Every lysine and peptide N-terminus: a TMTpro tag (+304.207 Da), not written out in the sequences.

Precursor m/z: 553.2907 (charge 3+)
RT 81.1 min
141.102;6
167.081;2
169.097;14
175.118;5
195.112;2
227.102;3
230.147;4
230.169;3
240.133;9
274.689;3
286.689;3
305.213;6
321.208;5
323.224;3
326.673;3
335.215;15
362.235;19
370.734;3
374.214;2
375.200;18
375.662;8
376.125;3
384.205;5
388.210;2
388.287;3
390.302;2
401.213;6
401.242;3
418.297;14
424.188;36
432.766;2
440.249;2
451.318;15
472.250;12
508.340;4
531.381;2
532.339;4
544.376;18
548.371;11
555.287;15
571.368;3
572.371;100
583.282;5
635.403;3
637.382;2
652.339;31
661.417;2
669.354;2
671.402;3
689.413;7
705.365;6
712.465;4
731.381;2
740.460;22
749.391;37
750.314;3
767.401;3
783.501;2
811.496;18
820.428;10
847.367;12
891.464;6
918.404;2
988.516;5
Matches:
#1 GPLPAAPPT[+79.9663]APER 99%
PTMs: phosphorylation on T9
Elemental formula: C65[13C]7H118N17[15N]2O23P
Calculated monoisotopic mass: 1656.8561 Da
Precursor error: -3.5 ppm
Backbone bonds with an ion: 8 of 12
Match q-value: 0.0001
Fragment annotation: 175.12 is y1; 401.21 is y3; 472.25 is y4; 750.31 is y6; 375.66 is y6^2; 847.37 is y7; 424.19 is y7^2; 918.40 is y8; 362.24 is b1; 572.37 is b3; 740.46 is b5; 811.50 is b6; 555.29 is y5-98; 652.34 is y6-98; 326.67 is y6-98^2; 749.39 is y7-98; 375.20 is y7-98^2; 820.43 is y8-98; 891.46 is y9-98; 988.52 is y10-98; 544.38 is a3; 712.47 is a5; 783.50 is a6; 141.10 is PA-28 internal; 169.10 is PA internal; 195.11 is PP internal; 227.10 is PE internal; 240.13 is PAA internal; 376.13 is PPT[+79.9663] internal; 305.21 is cleaved tag

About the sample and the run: Phosphoproteomics runs (pSer/pThr/pTyr) of TMT-labelled multiplexed samples, acquired in several TMT batches, each fractionated before LC-MS. The sample: fraction: 1. Enzymatic digestion was performed using trypsin. Fragmented by HCD.